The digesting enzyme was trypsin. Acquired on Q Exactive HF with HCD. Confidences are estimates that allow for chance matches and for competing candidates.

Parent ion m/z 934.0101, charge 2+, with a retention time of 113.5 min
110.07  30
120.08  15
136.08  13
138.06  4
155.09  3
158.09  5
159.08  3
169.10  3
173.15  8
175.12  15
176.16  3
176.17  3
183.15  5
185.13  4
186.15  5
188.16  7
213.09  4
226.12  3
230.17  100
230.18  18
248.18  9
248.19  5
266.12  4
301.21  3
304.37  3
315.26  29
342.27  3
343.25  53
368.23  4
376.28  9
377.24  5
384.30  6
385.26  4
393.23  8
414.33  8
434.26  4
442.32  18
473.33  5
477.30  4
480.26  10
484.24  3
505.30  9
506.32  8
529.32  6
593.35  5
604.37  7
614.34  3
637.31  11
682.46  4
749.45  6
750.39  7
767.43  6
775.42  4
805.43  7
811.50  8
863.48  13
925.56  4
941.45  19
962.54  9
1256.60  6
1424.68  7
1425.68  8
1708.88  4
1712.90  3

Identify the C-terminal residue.
Residue: arginine (R).

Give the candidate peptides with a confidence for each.
(+229.16)-FGAVYSSDEALIPIR
ID confidence: confident

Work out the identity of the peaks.
cleaved tag	230.17
y1	175.12
immonium F	120.08
immonium Y	136.08
b3	505.30
y7	811.50
b4	604.37
b10	1256.60
b5	767.43
b1	377.24
y1-NH3	158.09
y3	385.26
b2	434.26
a3	477.30
y3-NH3	368.23
y6	682.46

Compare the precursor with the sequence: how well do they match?
The m/z calculates to 934.0118, so the error is -1.8 ppm.

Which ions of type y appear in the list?
y1, y3, y6 and y7.

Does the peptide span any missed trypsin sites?
No missed cleavages.

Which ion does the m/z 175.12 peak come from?
You are looking at y1 at m/z 175.12, which corresponds to the last residue (R), charge 1+.